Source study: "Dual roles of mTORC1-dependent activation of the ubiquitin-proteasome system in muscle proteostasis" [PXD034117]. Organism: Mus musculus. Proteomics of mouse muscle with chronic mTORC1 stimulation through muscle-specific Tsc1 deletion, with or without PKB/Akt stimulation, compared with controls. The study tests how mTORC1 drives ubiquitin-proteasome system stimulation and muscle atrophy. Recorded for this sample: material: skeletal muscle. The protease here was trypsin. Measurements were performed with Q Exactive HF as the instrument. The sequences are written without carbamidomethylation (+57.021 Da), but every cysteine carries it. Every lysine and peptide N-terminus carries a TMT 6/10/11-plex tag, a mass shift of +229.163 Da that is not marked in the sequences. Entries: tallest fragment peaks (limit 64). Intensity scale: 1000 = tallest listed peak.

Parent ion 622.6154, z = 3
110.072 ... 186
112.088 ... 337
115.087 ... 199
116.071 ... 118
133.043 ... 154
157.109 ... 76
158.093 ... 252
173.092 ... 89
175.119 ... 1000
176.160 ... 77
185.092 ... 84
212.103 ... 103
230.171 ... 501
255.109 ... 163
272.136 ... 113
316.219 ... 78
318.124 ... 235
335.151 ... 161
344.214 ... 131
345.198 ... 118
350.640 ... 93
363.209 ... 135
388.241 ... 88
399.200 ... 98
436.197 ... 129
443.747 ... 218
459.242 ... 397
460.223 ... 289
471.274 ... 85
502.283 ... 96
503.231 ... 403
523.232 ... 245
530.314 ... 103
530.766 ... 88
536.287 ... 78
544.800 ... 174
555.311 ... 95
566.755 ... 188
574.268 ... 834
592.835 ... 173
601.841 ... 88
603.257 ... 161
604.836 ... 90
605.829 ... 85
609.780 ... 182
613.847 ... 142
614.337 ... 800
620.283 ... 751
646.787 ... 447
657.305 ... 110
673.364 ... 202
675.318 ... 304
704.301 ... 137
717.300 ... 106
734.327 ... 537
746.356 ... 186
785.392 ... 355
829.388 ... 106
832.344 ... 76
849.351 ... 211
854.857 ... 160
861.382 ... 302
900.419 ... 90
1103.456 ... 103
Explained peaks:
175.119: y1 +R
335.151: y2 +C
436.197: y3 +T
523.232: y4 +S
620.283: y5 +P
734.327: y6 +N
849.351: y7 +D
503.231: y8^2 +R
646.787: y11^2 +TAD
704.301: y12^2 +D
344.214: b1 +N
459.242: b2 +D
574.268: b3 +D
675.318: b4 +T
746.356: b5 +A
861.382: b6 +D
566.755: b8^2 +RD
157.109: y1-18
158.093: y1-17
318.124: y2-17
603.257: y5-17
717.300: y6-17
1103.456: y9-17
657.305: b4-18
316.219: a1
173.092: TA internal
185.092: PS internal
212.103: NP internal
272.136: DR internal
112.088: immonium R-17
133.043: immonium C(cam)
230.171: cleaved tag
Peptide call: NDDTADRDNPSTCR (99%)
Mods: only the fixed ones | Elemental formula: C68[13C]4H117N24[15N]O31S | Calculated mass: 1864.8173 Da | Precursor mass error: +3.8 ppm | Intensity explained: 64% | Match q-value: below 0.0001 | Taxon: Mus musculus | Precursor neutral mass: 1864.824 Da